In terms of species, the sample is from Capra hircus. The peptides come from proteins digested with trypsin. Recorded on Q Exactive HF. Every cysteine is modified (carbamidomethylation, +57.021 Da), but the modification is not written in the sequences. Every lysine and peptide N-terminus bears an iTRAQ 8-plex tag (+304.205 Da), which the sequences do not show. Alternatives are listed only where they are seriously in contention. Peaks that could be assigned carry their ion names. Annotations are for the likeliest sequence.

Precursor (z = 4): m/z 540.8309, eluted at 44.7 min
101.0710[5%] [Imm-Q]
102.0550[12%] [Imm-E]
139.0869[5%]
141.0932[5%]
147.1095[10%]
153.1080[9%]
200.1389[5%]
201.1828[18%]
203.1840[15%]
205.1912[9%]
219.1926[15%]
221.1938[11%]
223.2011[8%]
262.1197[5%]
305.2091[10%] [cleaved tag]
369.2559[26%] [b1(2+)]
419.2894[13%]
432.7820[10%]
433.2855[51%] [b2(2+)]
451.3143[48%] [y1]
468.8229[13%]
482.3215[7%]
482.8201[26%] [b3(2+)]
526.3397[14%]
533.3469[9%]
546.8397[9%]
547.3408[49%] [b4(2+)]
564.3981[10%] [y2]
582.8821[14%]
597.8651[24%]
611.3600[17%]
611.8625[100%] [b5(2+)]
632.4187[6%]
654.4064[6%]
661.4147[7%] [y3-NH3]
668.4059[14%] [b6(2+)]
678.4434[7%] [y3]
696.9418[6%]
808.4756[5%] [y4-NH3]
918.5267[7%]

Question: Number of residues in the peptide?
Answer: Number of residues: 10.

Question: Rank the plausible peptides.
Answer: KQVEEIFNLK (prob. 99%)

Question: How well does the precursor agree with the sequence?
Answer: m/z calculated: 540.8343. Resulting error: -6.3 ppm.

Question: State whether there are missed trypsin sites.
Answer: The chain stayed uncut after K1, which makes 1.

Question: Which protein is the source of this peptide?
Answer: General transcription factor II-I (GTF2I, A0A452DXC3), residues 573 to 582; it is shared, with other genes numbering 3.